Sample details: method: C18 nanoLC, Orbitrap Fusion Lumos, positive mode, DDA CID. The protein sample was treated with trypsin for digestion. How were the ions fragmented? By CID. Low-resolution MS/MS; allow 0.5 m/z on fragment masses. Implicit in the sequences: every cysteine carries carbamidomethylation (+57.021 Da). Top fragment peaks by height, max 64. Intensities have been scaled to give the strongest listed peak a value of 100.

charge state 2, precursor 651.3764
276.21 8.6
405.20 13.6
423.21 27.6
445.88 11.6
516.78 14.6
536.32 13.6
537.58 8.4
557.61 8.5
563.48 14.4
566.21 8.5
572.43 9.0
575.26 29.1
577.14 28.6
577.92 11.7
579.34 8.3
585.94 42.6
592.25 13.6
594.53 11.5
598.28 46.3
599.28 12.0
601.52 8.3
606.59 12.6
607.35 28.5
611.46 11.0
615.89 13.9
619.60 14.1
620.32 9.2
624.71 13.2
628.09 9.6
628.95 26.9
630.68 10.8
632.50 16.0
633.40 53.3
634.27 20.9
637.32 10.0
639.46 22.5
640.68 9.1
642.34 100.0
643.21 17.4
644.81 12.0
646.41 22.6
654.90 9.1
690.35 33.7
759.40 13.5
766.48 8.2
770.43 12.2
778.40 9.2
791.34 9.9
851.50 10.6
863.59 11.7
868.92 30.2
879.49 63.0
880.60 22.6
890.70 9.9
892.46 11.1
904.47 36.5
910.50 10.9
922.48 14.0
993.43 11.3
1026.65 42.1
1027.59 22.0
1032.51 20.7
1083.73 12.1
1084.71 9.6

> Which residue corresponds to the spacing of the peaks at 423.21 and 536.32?
The gap equals 113.11 and corresponds to leucine or isoleucine (L/I), which has a residue mass of 113.08.

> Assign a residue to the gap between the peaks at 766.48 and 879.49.
Measured gap 113.01 versus residue mass 113.08: a match to leucine or isoleucine (L/I).

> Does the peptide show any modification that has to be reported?
Nope.

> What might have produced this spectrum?
KPLANELLFGSL (prob. 98%)

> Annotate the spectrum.
mz,ion
276.21,y3+
405.20,y4-H2O+
423.21,y4+
536.32,y5+
585.94,b11++
642.34,parent-H2O++
766.48,b7+
778.40,y7+
879.49,b8+
880.60,b8+ isotope
892.46,y8+
1026.65,b9+
1027.59,b9+ isotope
1083.73,b10+
1084.71,b10+ isotope

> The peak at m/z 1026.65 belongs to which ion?
mz=1026.65; ion=b9+; description=the first 9 residues (KPLANELLF), charge 1+

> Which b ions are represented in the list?
b7, b8, b9, b10 and b11.

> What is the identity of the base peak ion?
The peak at m/z 642.34 comes from parent-H2O++, that is, the whole peptide after loss of water.

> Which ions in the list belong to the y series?
y3, y4, y5, y7 and y8.